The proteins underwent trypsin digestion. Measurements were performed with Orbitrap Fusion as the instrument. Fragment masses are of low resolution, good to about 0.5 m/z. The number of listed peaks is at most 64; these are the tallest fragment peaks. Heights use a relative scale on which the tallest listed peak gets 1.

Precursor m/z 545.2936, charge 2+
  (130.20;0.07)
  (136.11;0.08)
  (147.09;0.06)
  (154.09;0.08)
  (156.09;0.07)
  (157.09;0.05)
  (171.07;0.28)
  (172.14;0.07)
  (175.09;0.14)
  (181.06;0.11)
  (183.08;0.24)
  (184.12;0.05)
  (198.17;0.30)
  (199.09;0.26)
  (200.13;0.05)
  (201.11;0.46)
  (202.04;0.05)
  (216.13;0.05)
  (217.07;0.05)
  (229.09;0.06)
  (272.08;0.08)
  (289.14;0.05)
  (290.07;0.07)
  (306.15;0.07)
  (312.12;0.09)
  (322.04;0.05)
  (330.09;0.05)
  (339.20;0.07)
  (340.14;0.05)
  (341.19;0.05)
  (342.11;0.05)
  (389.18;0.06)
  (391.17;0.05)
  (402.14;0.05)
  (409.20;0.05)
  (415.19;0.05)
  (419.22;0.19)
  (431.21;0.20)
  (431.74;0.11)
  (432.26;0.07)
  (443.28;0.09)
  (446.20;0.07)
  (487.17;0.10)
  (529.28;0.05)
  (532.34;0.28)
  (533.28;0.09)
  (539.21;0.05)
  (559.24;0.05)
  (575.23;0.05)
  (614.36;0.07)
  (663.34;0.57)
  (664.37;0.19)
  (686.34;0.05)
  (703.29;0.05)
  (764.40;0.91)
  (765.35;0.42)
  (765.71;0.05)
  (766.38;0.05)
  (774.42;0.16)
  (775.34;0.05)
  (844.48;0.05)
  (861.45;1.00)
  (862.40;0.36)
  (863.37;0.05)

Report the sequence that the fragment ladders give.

A neutral mass of 1088.573 Da follows from the precursor at m/z 545.2936 with charge 2+.

From the C-terminus, the y series, with water plus one proton (19.018) as its origin:
y1 175.09: +156.07 = R
y2 306.15: +131.06 = M
y3 419.22: +113.07 = L/I
y4 532.34: +113.12 = L/I
y5 663.34: +131.00 = M
y6 764.40: +101.06 = T
y7 861.45: +97.05 = P
Subtract the last y ion from the whole peptide (MH+): 228.13 = a gap consistent with D + L/I, or E + V, or M + P, or N + N

The steps fix [228.13]PTMLLMR, where a mass stands for residues that they leave open. I and L are not distinguished.

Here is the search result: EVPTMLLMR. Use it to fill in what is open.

- EV: calculated 228.111, observed 228.13
Peptide mass: 1088.572 Da (calculated).

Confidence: 99%
Peak assignments: 175.09 = y1, 201.11 = a2, 229.09 = b2, 289.14 = y2-NH3, 306.15 = y2, 409.20 = b4-H2O, 419.22 = y3, 431.21 = y7++, 532.34 = y4, 533.28 = y4 isotope, 663.34 = y5, 664.37 = y5 isotope, 764.40 = y6, 765.35 = y6 isotope, 844.48 = y7-NH3, 861.45 = y7, 862.40 = y7 isotope